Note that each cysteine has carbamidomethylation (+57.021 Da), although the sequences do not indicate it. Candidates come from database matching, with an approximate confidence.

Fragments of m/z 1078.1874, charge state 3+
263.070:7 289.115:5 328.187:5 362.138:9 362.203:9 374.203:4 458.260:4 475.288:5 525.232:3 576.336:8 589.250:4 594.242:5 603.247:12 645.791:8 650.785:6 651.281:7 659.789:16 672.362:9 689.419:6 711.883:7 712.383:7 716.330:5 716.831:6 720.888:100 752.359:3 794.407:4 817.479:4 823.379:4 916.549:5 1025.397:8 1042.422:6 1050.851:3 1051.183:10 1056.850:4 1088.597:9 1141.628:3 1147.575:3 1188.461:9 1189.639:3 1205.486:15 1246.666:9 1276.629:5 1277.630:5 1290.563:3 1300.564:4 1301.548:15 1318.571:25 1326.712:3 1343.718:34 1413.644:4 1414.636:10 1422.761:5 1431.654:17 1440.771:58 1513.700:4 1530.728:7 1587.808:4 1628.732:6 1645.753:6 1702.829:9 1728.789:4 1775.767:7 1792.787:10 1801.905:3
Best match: QTNW(diox)HDLDYLIVDM(ox)PPGTGDVQLTLSQK - 80%
What each peak is: 362.203 [y3 +SQK], 475.288 [y4 +L], 576.336 [y5 +T], 689.419 [y6 +L], 817.479 [y7 +Q], 916.549 [y8 +V], 1088.597 [y10 +GD], 1189.639 [y11 +T], 1246.666 [y12 +G], 1343.718 [y13 +P], 672.362 [y13^2], 1440.771 [y14 +P], 720.888 [y14^2], 1587.808 [y15 +M(ox)], 794.407 [y15^2], 1702.829 [y16 +D], 1801.905 [y17 +V], 1042.422 [b8], 1205.486 [b9 +Y], 603.247 [b9^2], 1318.571 [b10 +L], 659.789 [b10^2], 1431.654 [b11 +I], 716.330 [b11^2], 1530.728 [b12 +V], 1645.753 [b13 +D], 823.379 [b13^2], 1792.787 [b14 +M(ox)], 458.260 [y4-NH3], 1422.761 [y14-H2O], 711.883 [y14-H2O^2], 712.383 [y14-NH3^2], 1025.397 [b8-NH3], 1188.461 [b9-NH3], 594.242 [b9-H2O^2], 1300.564 [b10-H2O], 1301.548 [b10-NH3], 650.785 [b10-H2O^2], 651.281 [b10-NH3^2], 1413.644 [b11-H2O], 1414.636 [b11-NH3], 1513.700 [b12-NH3], 1628.732 [b13-NH3], 1728.789 [b14-CH4SO], 1775.767 [b14-NH3], 1056.850 [precursor-CH4SO^3], 263.070 [internal-DM(ox)], 328.187 [internal-IVD], 362.138 [internal-VDM(ox)], 525.232 [internal-PPGTGD], 716.831 [b11^2 M+1]

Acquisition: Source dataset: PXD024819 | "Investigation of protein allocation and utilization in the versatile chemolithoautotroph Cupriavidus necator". The biological material was derived from Cupriavidus necator H16. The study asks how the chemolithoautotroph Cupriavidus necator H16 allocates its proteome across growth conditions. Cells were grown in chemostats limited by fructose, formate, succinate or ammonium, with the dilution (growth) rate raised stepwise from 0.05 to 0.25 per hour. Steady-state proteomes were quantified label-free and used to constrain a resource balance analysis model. Recorded for this sample: strain: H16 (DSM 428); genome: GCA_000009285.2; material: whole cells; setting: chemostat steady state; medium: minimal medium, ammonium limitation (fructose carbon source); dilution rate: 0.25 per hour. The peptides result from digestion with trypsin. Note that the data were acquired on Q Exactive HF with HCD fragmentation.